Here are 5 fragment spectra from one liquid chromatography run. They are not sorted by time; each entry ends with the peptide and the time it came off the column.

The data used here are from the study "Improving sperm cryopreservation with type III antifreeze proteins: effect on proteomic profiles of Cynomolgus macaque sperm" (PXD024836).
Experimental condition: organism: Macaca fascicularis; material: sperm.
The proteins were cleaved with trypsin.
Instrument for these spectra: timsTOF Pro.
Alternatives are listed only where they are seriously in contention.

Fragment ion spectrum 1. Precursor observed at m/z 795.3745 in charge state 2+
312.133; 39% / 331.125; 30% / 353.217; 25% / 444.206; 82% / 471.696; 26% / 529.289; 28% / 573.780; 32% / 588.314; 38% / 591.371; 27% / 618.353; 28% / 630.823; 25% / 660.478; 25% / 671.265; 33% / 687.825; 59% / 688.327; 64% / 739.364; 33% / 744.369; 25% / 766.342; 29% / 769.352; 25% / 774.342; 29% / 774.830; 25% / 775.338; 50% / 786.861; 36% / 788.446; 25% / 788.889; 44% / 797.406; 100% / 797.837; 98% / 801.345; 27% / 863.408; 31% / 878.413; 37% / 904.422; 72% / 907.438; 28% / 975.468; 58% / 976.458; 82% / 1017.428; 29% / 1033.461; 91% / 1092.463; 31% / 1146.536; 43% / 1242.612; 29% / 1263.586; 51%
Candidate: SQDLLEDNSHLYR (confidence 0.99)
Assigned peaks: 588.314 (y4) | 904.422 (y7) | 1033.461 (y8) | 1146.536 (y9) | 573.780 (y9(2+)) | 687.825 (y11(2+)) | 331.125 (b3) | 444.206 (b4) | 801.345 (b7) | 1242.612 (y10-NH3) | 786.861 (p-NH3(2+)) | 688.327 (y11(2+)+i)
RT (min): 40.2

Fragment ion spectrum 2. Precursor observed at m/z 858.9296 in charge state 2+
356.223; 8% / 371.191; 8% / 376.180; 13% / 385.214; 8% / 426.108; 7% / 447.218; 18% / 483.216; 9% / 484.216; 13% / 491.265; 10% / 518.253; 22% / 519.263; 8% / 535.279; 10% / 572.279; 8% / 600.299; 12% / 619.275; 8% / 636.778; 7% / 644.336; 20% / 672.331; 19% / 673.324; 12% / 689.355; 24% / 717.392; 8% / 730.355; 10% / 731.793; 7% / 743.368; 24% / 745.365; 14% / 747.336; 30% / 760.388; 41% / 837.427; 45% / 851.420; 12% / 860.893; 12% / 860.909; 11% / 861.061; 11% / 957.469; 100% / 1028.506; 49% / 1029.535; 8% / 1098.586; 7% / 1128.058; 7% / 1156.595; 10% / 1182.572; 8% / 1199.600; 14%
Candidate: IFDAAK[Carbamyl]APIQWEER (confidence 0.90)
Assigned peaks: 619.275 (y4) | 747.336 (y5) | 957.469 (y7) | 1028.506 (y8) | 1199.600 (y9) | 600.299 (y9(2+)) | 376.180 (b3) | 447.218 (b4) | 518.253 (b5) | 689.355 (b6) | 760.388 (b7) | 1098.586 (b10) | 1182.572 (y9-NH3) | 672.331 (b6-NH3) | 743.368 (b7-NH3) | 385.214 (int. AAK[Carbamyl]A)
RT (min): 50.8

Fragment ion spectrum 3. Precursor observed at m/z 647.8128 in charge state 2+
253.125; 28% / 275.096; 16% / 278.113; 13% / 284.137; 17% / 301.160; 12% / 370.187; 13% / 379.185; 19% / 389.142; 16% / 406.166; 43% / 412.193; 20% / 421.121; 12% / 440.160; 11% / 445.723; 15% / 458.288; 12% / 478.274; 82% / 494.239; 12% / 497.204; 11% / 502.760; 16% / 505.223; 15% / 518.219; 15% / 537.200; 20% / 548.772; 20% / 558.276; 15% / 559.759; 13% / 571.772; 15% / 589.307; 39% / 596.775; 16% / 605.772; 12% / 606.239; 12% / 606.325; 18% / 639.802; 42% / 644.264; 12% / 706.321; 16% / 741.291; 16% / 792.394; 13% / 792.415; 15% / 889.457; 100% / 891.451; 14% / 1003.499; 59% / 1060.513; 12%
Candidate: YQNPWQPKPH (confidence 0.99)
Assigned peaks: 253.125 (y2) | 478.274 (y4) | 606.325 (y5) | 792.415 (y6) | 889.457 (y7) | 1003.499 (y8) | 406.166 (b3) | 589.307 (y5-NH3) | 275.096 (b2-NH3) | 389.142 (b3-NH3) | 284.137 (int. PW) | 412.193 (int. PWQ)
RT (min): 11.2

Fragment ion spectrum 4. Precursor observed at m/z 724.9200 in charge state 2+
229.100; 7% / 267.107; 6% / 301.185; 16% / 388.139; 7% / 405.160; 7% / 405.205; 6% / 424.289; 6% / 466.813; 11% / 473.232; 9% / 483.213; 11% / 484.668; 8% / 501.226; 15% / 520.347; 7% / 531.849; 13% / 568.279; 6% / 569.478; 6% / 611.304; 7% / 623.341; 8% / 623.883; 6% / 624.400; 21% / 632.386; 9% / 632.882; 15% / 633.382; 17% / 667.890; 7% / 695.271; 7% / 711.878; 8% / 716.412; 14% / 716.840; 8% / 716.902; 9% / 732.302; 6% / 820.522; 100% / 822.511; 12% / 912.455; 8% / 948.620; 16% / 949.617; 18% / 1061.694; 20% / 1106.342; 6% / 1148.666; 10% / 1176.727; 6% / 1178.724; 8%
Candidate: NASN[Deamidated]LKPVPLIGPK (confidence 0.98)
Assigned peaks: 301.185 (y3) | 624.400 (y6) | 820.522 (y8) | 948.620 (y9) | 1061.694 (y10) | 1176.727 (y11) | 632.386 (y12(2+)) | 667.890 (y13(2+)) | 388.139 (b4) | 501.226 (b5) | 1148.666 (b11) | 623.883 (y12-NH3(2+)) | 483.213 (b5-H2O) | 611.304 (b6-H2O) | 473.232 (a5) | 716.412 (p-NH3(2+)) | 520.347 (int. PVPLI) | 949.617 (y9+i)
RT (min): 30.9

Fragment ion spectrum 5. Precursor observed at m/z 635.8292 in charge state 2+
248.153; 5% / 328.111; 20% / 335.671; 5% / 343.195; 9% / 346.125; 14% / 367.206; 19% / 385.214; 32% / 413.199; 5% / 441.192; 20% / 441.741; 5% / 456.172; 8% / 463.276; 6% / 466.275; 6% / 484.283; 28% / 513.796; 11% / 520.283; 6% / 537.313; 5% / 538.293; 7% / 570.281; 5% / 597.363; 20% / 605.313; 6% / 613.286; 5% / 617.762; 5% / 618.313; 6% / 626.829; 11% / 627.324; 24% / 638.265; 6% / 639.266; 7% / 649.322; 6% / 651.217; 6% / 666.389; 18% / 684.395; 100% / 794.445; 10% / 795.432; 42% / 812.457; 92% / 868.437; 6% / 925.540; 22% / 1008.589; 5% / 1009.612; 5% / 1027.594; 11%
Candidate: EDTLQSLVHTK (confidence 0.99)
Assigned peaks: 248.153 (y2) | 385.214 (y3) | 484.283 (y4) | 597.363 (y5) | 684.395 (y6) | 812.457 (y7) | 925.540 (y8) | 463.276 (y8(2+)) | 513.796 (y9(2+)) | 346.125 (b3) | 367.206 (y3-H2O) | 466.275 (y4-H2O) | 666.389 (y6-H2O) | 794.445 (y7-H2O) | 795.432 (y7-NH3) | 1008.589 (y9-H2O) | 328.111 (b3-H2O) | 441.192 (b4-H2O) | 868.437 (b8-H2O) | 626.829 (p-H2O(2+)) | 627.324 (p-NH3(2+)) | 343.195 (int. TLQ)
RT (min): 37.9